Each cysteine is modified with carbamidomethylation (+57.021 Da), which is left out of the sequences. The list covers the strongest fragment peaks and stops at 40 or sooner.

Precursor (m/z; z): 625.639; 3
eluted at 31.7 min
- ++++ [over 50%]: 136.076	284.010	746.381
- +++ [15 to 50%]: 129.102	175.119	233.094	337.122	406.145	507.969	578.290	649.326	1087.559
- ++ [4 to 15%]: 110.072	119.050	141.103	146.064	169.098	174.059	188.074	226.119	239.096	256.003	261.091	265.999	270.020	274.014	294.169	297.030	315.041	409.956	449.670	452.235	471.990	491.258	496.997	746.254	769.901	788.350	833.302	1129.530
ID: [Acetyl]-MYSAHRPLMPASSAASR, confident
Modified residues: acetylation on the N-terminus | Formula: C79H127N25O24S2 | Calculated monoisotopic mass: 1873.8927 Da | Explained intensity: 61% | Backbone bonds with an ion: 8 of 16 | Neutral mass: 1873.895 Da
Assignments:
Y immonium	136.076
y8	746.381
y6	578.290
y7	649.326
y11	1087.559
b3-H2O	406.145
y1	175.119
b2	337.122
a1	146.064
internal PA-CO	141.103
b9	1129.530
y15 2+	769.901
H immonium	110.072
internal PA	169.098
y5	491.258
internal HR	294.169
internal SAHR	452.235
b6	788.350
b1	174.059

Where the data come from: The sample is from Homo sapiens. Note that fragmentation was by HCD.